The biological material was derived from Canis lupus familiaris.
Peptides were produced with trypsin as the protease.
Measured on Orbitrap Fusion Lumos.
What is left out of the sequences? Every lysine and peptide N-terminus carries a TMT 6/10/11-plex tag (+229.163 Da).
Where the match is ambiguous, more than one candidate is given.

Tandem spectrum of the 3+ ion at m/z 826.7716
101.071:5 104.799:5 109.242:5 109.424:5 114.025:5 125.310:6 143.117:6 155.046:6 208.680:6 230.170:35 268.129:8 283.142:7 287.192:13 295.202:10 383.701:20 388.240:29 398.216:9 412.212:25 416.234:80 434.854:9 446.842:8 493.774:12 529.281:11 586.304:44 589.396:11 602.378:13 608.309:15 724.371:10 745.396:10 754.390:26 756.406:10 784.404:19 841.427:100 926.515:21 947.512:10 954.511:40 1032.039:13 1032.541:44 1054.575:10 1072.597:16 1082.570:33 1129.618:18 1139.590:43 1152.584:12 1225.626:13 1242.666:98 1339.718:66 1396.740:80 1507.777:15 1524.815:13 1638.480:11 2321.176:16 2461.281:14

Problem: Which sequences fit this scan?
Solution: GEP(ox)GPTGIQGPP(ox)GPAGEEGKR [90%]

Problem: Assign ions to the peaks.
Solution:
mz,ion
101.071,imm(Q)
230.170,cleaved tag
268.129,internal P(ox)GP
283.142,internal QGP
287.192,b1
295.202,y3²⁺
388.240,a2
416.234,b2
529.281,b3
586.304,b4
589.396,y3
754.390,y13-NH3²⁺
756.406,a6
784.404,b6
841.427,b7
926.515,a8
954.511,b8
1032.039,y19²⁺
1054.575,y8-H2O
1072.597,y8
1082.570,b9
1129.618,y9
1139.590,b10
1242.666,y10
1339.718,y11
1396.740,y12
1507.777,y13-NH3

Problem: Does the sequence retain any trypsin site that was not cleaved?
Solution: The peptide has 1, after K20.

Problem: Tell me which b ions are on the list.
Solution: b1, b2, b3, b4, b6, b7, b8, b9 and b10.